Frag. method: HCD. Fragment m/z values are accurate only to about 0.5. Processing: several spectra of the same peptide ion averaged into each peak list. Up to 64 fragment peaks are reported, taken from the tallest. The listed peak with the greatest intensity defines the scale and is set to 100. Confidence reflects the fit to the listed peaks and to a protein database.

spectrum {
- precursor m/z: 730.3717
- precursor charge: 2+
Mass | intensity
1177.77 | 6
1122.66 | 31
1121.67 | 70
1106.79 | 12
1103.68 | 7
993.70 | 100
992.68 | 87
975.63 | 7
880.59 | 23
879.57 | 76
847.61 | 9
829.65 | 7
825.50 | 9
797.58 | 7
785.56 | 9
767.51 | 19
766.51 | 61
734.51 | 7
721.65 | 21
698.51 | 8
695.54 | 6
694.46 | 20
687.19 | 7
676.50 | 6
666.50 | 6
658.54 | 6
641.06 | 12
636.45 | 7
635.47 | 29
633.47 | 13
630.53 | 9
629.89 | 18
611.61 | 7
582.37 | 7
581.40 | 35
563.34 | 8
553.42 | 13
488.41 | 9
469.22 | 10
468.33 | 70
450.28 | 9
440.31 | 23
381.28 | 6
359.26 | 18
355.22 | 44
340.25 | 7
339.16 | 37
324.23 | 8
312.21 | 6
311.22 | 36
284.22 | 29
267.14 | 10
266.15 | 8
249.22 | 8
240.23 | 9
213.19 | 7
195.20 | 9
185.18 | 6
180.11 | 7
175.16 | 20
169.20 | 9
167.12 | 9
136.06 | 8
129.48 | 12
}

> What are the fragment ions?
y1 175.16; b3-NH3 185.18; a4 311.22; b4 339.16; y3 359.26; a5 or y7++ 440.31; b5-H2O 450.28; b5 468.33; b5 isotope 469.22; y4 488.41; b6-H2O 563.34; b6 581.40; b6 isotope 582.37; y10++ 629.89; y5 635.47; y5 isotope 636.45; y11++ 658.54; a7 666.50; b7-H2O 676.50; y12++ 687.19; b7 694.46; b7 isotope 695.54; prec-H2O++ 721.65; y6 766.51; y6 isotope 767.51; a8 797.58; b8 825.50; y7 879.57; y7 isotope 880.59; y8-NH3 975.63; y8 992.68; y9-H2O 1103.68; y9 1121.67; y9 isotope 1122.66

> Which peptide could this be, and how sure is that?
SGGHELLMFEALR
Confidence in the match: 99%

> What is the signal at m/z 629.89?
That's y10++ at m/z 629.89, in other words the last 10 residues (HELLMFEALR), charge 2+.

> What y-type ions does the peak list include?
y1, y3, y4, y5, y6, y7, y8, y9, y10, y11 and y12.

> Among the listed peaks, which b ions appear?
b4, b5, b6, b7 and b8.